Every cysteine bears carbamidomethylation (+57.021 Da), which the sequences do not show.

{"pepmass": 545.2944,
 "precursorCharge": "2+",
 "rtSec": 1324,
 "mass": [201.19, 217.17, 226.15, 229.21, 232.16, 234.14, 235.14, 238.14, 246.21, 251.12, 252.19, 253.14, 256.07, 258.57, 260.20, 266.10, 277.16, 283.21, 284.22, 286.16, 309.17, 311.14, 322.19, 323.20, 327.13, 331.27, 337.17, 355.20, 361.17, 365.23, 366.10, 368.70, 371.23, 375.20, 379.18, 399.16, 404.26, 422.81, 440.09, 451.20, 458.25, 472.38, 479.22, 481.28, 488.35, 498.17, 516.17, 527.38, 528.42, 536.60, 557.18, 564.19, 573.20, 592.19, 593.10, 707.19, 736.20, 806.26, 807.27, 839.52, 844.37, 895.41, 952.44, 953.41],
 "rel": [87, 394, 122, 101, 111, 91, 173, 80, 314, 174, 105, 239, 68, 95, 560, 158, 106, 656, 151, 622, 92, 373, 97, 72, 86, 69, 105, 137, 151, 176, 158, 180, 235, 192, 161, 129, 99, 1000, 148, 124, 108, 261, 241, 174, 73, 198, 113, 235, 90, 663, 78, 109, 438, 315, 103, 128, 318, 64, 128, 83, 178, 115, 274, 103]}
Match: HGGGGIIHDVK (prob. 0.99)
PTMs: none
Share of listed intensity explained: 31%
Backbone bonds with an ion: 7 of 10
Protein match: DNA-directed RNA polymerase subunit beta (rpoB, P37870)
Fragment ions: {"234.14": "b3-H2O", "246.21": "y2", "309.17": "b4", "361.17": "y3", "422.81": "b9^2", "451.20": "a6", "479.22": "b6", "498.17": "y4", "536.60": "p-H2O^2", "592.19": "b7", "593.10": "b7+i", "844.37": "b9", "895.41": "y9", "952.44": "y10", "953.41": "y10+i"}

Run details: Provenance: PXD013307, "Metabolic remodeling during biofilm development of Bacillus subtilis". Material from Bacillus subtilis subsp. subtilis NCIB 3610 = ATCC 6051 = DSM 10 was analysed. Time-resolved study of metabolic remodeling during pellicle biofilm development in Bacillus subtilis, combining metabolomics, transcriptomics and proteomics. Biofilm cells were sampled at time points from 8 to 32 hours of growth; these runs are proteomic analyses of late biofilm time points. Recorded for this sample: strain: NCIB 3610; material: pellicle biofilm cells; time: 28 h. The digesting enzyme was trypsin. For these spectra the fragmentation method was HCD. Fragment m/z values are accurate only to about 0.5.